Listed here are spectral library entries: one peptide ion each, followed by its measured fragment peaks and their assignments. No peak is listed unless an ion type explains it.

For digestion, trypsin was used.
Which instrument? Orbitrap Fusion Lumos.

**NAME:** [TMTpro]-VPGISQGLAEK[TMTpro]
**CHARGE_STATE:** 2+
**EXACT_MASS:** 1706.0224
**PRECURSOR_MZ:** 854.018
       m/z  intensity assignment
   305.214        225    tag ion
   376.287        338         a1
   386.202         31 internal GISQ
   404.282       1000         b1
   451.319        162         y1
   558.357         27         b3
   580.360        112         y2
   651.397        132         y3
   652.378        106    y10(2+)
   671.439         50         b4
   764.482         36         y4
   821.504        108         y5
   845.009         55 precursor-H2O(2+)
   949.564         47         y6
  1036.591        144         y7
  1056.635         35         b8
  1149.671         41         y8
  1206.700         36         y9
  1285.736         30    y10-H2O
  1303.753        676        y10
How sure: very strong, 99%

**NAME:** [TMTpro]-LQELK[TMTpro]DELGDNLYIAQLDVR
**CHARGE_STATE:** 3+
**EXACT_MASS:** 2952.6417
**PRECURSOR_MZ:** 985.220
       m/z  intensity assignment
   175.118        140         y1
   274.186       1000         y2
   305.213         87    tag ion
   389.213         62         y3
   390.303         84         a1
   418.297        222         b1
   546.354         89         b2
   610.894        117     b5(2+)
   630.356         52         y5
   647.402         44         a3
   668.408        272     b6(2+)
   675.397        131         b3
   701.391        148         y6
   732.928        210     b7(2+)
   788.481        126         b4
   789.473        222     b8(2+)
   814.477        139         y7
   875.497        130    b10(2+)
   875.996        193 b10(2+) M+1
   932.521        137    b11(2+)
   933.020        173 b11(2+) M+1
   977.538        125         y8
   979.548        160 precursor-NH3(3+)
   989.056        266    b12(2+)
  1070.584        120    b13(2+)
  1071.091        175 b13(2+) M+1
  1090.617         64         y9
  1127.135        118    b14(2+)
  1162.650         54    b15(2+)
  1187.646         47    y10-NH3
  1204.660        323        y10
  1268.676         51    y19(2+)
  1376.716        234        y12
  1489.796         99        y13
  1618.837        147        y14
  1619.835        159    y14 M+1
  1733.860         71        y15
  1734.864         84    y15 M+1
How sure: very strong, 99%